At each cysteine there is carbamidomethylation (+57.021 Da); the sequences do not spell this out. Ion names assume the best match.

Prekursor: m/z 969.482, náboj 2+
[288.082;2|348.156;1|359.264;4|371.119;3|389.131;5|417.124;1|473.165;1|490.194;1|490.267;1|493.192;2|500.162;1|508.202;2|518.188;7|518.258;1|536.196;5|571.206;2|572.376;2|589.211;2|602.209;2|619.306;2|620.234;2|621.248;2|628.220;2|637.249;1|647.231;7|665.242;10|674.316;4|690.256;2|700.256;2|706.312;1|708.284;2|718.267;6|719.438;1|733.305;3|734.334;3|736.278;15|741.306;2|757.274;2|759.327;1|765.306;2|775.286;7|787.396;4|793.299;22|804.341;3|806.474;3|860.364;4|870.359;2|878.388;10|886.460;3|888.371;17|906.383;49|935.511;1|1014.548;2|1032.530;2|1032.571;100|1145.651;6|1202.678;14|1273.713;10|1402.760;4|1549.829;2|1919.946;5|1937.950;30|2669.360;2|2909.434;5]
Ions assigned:
288.082: b3
348.156: int FEA
359.264: y3
371.119: b4-H2O
389.131: b4
493.192: int DTFE
508.202: a5
518.188: b5-H2O
536.196: b5
572.376: y5
637.249: a6
647.231: b6-H2O
665.242: b6
674.316: int PESFNV
708.284: a7
718.267: b7-H2O
719.438: y6
736.278: b7
765.306: a8
775.286: b8-H2O
793.299: b8
806.474: y7
878.388: a9
888.371: b9-H2O
906.383: b9
935.511: y8
1014.548: y9-H2O
1032.571: y9
1145.651: y10
1202.678: y11
1273.713: y12
1402.760: y13
1549.829: y14
1937.950: parent
Rank 1: GDDTFEAGIPESFNVLVK [99%]
Modified residues: none | Elemental formula: C87H132N20O30 | Backbone bonds with an ion: 12 of 17 | Species: Caulobacter vibrioides | Measured neutral mass: 1936.949 Da

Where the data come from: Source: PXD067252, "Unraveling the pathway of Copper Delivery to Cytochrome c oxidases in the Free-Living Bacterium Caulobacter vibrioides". Sample source (organism): Caulobacter vibrioides NA1000. Recorded for this sample: strain: NA1000; material: whole cells. Digestion of the proteins employed trypsin. Instrument used: timsTOF Pro.